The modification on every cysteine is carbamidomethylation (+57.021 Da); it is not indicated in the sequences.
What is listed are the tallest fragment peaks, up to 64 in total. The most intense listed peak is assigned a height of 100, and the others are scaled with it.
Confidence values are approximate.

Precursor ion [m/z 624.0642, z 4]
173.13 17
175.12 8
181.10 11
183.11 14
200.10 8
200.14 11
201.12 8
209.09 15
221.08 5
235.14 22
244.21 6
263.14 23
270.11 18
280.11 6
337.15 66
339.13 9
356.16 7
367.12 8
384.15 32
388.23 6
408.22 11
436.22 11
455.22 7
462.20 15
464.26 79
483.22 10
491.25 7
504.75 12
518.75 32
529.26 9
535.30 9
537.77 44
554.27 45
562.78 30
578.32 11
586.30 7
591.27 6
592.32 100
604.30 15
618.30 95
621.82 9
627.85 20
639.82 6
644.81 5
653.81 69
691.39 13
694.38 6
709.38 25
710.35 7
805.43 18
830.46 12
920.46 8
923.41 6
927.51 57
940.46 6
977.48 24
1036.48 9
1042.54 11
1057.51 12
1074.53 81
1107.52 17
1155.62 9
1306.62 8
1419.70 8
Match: SIEM[+15.9949]HHTALAQAIPGDNVGFNVR (firm, 99%)
Modified residues: oxidation on M4
Chemical formula: C107H169N33O34S
Calculated mass: 2492.2230 Da
Precursor mass error: +1.9 ppm
Bond coverage: 15 of 22
From protein: Elongation factor 1-alpha (EHI_011210, P31018)
Location: 277-299
Protein's organism: Entamoeba histolytica
Observed mass: 2492.228 Da
Residues whose order the peaks leave open: S1-I2, E3-A8, N21-V22
Labelled peaks:
173.13 17 a2
175.12 8 y1
181.10 11 ?
183.11 14 b2-18
200.10 8 int. AQ
200.14 11 ?
201.12 8 b2
209.09 15 ?
221.08 5 ?
235.14 22 ?
244.21 6 ?
263.14 23 ?
270.11 18 int. PGD
280.11 6 ?
337.15 66 ?
339.13 9 ?
356.16 7 ?
367.12 8 ?
384.15 32 int. PGDN
388.23 6 y3
408.22 11 ?
436.22 11 ?
455.22 7 ?
462.20 15 b8^2+
464.26 79 ?
483.22 10 int. PGDNV
491.25 7 ?
504.75 12 ?
518.75 32 b9^2+
529.26 9 y10-17^2+
535.30 9 y4
537.77 44 y10^2+
554.27 45 b10^2+
562.78 30 ?
578.32 11 ?
586.30 7 ?
591.27 6 ?
592.32 100 y5
604.30 15 ?
618.30 95 b11^2+
621.82 9 ?
627.85 20 ?
639.82 6 ?
644.81 5 b12-18^2+
653.81 69 b12^2+
691.39 13 y6
694.38 6 ?
709.38 25 ?
710.35 7 b13^2+
805.43 18 y7
830.46 12 ?
920.46 8 y8
923.41 6 b8
927.51 57 ?
940.46 6 ?
977.48 24 y9
1036.48 9 b9
1042.54 11 ?
1057.51 12 y10-17
1074.53 81 y10
1107.52 17 b10
1155.62 9 ?
1306.62 8 b12
1419.70 8 b13

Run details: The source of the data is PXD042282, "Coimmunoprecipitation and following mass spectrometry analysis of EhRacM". The analysed material came from Entamoeba histolytica HM-1:IMSS. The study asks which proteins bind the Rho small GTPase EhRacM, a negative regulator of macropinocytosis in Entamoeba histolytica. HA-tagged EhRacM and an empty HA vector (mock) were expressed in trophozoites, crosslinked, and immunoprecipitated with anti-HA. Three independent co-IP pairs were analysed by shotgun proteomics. Recorded for this sample: strain: HM-1:IMSS; material: trophozoites; genotype: empty vector (pEhEx-HA mock); treatment: DSP crosslinking; medium: BIS medium; extract: anti-HA co-immunoprecipitation eluate. For digestion, trypsin was used. Recorded on Orbitrap Fusion Lumos.